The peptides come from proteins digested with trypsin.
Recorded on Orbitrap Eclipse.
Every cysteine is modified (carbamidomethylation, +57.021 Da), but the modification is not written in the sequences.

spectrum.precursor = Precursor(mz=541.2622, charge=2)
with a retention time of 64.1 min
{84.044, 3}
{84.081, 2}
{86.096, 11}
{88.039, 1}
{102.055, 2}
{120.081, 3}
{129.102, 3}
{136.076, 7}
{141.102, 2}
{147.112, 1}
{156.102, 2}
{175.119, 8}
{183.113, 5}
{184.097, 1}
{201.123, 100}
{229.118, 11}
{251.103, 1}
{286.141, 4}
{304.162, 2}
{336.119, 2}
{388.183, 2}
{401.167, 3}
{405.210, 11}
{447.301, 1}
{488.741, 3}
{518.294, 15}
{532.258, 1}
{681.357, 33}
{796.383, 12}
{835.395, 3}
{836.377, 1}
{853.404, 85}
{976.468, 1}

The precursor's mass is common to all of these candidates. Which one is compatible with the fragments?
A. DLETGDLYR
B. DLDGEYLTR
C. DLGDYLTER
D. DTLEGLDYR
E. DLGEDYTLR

It's C: DLGDYLTER. Matched b and y ion counts: 3 for A, 5 for B, 10 for C, 1 for D and 5 for E.

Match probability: 99%
Peak annotations:
a2 201.123
y7 853.404
y5 681.357
y4 518.294
y6 796.383
y3 405.210
b2 229.118
L/I immonium 86.096
y1 175.119
Y immonium 136.076
b3 286.141
y7-H2O 835.395
b4 401.167
E-H2O immonium 84.044
y3-NH3 388.183
y2 304.162
internal GDY 336.119
E immonium 102.055
a1 88.039
y7-NH3 836.377
prec-H2O++ 532.258